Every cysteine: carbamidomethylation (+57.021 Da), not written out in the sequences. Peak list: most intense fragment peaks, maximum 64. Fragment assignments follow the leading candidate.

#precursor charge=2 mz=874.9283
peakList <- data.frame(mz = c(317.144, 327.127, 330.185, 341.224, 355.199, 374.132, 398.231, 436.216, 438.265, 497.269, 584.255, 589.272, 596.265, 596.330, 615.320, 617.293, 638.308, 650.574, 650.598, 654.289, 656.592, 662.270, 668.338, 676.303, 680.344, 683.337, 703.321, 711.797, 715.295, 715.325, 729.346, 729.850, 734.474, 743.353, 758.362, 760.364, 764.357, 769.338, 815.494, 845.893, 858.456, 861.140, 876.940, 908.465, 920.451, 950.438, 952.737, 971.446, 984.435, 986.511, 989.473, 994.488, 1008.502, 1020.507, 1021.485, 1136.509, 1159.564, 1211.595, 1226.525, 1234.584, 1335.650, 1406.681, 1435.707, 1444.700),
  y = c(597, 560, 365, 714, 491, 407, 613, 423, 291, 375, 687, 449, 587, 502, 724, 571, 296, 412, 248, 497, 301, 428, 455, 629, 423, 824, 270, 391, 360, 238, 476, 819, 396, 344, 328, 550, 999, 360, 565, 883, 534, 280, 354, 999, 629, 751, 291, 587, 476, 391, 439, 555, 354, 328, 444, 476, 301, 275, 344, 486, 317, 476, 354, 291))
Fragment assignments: y4 436.216; y7 +AEQ 764.357; y8 +W 950.438; y9 +A 1021.485; y11 +VN 1234.584; y12 +T 1335.650; y13 +A 1406.681; y6-NH3 676.303; b6-H2O 497.269; b7-H2O 596.330
Peptide candidates:
#1 SAALATVNAWAEQTGMK: fairly confident, 90%
Error: -8.2 ppm | Intensity explained: 18% | Cleavages seen: 7 of 16 | Source protein: Cytoskeleton-associated protein 5 (CKAP5, A0AAA9T894) | Residues: 959-975 | Taxon: Bos taurus | Precursor neutral mass: 1747.842 Da

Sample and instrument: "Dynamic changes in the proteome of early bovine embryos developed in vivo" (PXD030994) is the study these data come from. The sample originates from Bos taurus. Enzyme used for proteolysis: trypsin. Run on timsTOF Pro.